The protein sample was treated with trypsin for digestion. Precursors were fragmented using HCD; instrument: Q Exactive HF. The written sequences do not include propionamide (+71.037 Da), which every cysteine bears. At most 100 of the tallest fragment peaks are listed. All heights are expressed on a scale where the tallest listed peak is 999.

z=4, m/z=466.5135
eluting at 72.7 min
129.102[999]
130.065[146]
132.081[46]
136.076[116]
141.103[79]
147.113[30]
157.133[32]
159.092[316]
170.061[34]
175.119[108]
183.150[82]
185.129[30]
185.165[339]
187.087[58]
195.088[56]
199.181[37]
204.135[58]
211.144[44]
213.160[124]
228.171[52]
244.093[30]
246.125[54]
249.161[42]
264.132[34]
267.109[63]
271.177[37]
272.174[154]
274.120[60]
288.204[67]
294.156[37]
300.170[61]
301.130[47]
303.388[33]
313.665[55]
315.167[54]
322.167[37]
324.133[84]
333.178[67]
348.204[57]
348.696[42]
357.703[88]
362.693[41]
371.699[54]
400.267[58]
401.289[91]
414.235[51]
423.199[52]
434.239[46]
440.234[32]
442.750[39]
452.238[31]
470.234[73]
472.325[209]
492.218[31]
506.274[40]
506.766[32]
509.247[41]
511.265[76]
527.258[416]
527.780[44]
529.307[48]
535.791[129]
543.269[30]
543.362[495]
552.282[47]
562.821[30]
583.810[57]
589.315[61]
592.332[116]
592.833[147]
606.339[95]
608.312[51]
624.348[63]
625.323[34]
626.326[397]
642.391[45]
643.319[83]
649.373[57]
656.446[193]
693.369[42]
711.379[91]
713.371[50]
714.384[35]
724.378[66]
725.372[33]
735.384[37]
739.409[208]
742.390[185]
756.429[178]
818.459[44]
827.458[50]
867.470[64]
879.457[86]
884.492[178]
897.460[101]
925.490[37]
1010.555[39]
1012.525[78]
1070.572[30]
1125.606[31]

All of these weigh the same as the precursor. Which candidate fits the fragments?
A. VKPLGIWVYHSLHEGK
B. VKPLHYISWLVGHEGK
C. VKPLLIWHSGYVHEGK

(B)
Matched b and y ions: 6 for A, 16 for B and 6 for C.

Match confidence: 99%
Marked peaks:
| m/z | ion |
|---|---|
| 147.113 | y1 +K |
| 204.135 | y2 +G |
| 333.178 | y3 +E |
| 470.234 | y4 +H |
| 527.258 | y5 +G |
| 264.132 | y5(2+) |
| 626.326 | y6 +V |
| 313.665 | y6(2+) |
| 739.409 | y7 +L |
| 925.490 | y8 +W |
| 1012.525 | y9 +S |
| 506.766 | y9(2+) |
| 1125.606 | y10 +I |
| 713.371 | y12(2+) +HY |
| 228.171 | b2 +VK |
| 562.821 | b9(2+) |
| 129.102 | y1-H2O |
| 315.167 | y3-H2O |
| 509.247 | y5-H2O |
| 608.312 | y6-H2O |
| 211.144 | b2-NH3 |
| 294.156 | internal-VGH |
| 324.133 | internal-GHE |
| 348.204 | internal-PLH |
| 423.199 | internal-VGHE |
| 511.265 | internal-PLHY |
| 624.348 | internal-PLHYI |
| 711.379 | internal-PLHYIS |
| 136.076 | Y immonium |
| 159.092 | W immonium |